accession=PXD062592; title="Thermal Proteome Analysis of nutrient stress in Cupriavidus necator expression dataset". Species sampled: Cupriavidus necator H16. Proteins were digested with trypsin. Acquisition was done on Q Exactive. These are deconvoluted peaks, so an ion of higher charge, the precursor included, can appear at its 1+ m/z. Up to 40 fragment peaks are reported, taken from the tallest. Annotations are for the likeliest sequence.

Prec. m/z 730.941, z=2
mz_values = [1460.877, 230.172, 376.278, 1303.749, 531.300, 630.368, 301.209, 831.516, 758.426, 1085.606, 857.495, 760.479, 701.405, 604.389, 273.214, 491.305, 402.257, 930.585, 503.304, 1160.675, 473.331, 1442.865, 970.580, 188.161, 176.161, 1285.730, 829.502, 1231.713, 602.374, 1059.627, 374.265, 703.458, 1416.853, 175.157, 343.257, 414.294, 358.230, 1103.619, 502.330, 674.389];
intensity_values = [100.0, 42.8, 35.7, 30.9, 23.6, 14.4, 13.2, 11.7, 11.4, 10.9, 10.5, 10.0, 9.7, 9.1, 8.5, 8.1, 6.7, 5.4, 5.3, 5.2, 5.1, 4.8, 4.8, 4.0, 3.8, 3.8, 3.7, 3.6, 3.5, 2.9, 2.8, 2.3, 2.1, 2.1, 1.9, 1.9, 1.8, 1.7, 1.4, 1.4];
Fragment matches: y1 +K[TMT6plex] = 376.278, y2 +D = 491.305, y3 +I = 604.389, y4 +V = 703.458, y5 +G = 760.479, y6 +A = 831.516, y7 +V = 930.585, y8 +E = 1059.627, y9 +T = 1160.675, b1 +[TMT6plex]-A = 301.209, b2 +T = 402.257, b3 +E = 531.300, b4 +V = 630.368, b5 +A = 701.405, b6 +G = 758.426, b7 +V = 857.495, b8 +I = 970.580, b9 +D = 1085.606, a1 = 273.214, a2 = 374.265, a3 = 503.304, a4 = 602.374, a7 = 829.502, p = 1460.877, cleaved tag = 230.172
Match: [TMT6plex]-ATEVAGVIDK[TMT6plex]
Probability correct: 0.99
PTMs: a TMT 6/10/11-plex tag on the N-terminus and a TMT 6/10/11-plex tag on K10
Cleavages seen: 9 of 9
Source protein: H-NS histone family protein (H16_B2256, Q0JYY6)
Observed mass: 1459.867 Da
Order not fixed by the main ion series: none